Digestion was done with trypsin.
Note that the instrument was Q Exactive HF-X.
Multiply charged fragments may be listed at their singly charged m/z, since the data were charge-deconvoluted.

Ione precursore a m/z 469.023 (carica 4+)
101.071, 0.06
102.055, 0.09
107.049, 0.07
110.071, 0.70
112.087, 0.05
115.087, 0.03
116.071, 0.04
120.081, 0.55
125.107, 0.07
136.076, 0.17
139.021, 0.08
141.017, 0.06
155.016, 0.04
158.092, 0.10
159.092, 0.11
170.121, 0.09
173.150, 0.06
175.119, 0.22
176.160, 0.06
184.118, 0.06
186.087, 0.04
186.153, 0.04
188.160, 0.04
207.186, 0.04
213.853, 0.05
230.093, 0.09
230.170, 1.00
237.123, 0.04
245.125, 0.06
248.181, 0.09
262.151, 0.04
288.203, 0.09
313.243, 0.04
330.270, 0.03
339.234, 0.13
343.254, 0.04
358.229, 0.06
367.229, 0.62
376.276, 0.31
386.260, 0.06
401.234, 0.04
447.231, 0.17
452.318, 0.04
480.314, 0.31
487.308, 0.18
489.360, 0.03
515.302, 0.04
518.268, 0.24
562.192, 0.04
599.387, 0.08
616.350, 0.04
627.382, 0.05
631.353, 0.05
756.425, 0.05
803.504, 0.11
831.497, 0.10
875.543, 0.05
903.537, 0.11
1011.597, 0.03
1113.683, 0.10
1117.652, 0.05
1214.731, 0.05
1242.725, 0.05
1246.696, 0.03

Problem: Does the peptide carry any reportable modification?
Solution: Yes, the following: a TMT 6/10/11-plex tag on the N-terminus and a TMT 6/10/11-plex tag on K5.

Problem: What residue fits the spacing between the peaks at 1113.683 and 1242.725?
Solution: The gap comes to 129.042. The residue that fits is glutamate (E), residue mass 129.043.

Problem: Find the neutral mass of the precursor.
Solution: That works out to 1872.063 Da: (m/z − 1.00728) × 4.

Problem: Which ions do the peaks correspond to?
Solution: 175.119 y1 +R, 262.151 y2 +S, 447.231 y4 +GQ, 518.268 y5 +A, 631.353 y6 +L, 1117.652 y8 +K(tmt)E, 1246.696 y9 +E, 367.229 b1 +(tmt)-H, 184.118 b1++, 480.314 b2 +L, 627.382 b3 +F, 756.425 b4 +E, 1113.683 b5 +K(tmt), 1242.725 b6 +E, 158.092 y1-NH3, 245.125 y2-NH3, 339.234 a1, 452.318 a2, 599.387 a3, 1214.731 a6, 186.087 int. GQ, 487.308 int. EK(tmt), 616.350 int. EK(tmt)E, 101.071 Q immonium, 102.055 E immonium, 110.071 H immonium, 112.087 R-NH3 immonium, 120.081 F immonium, 230.170 intact tag

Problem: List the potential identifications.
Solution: (tmt)-HLFEK(tmt)ELAGQSR (prob. 99%)

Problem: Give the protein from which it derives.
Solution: Ladinin-1 (LAD1, O00515), residues 443 to 454.

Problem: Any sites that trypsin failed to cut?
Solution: 1 left uncut: after K5.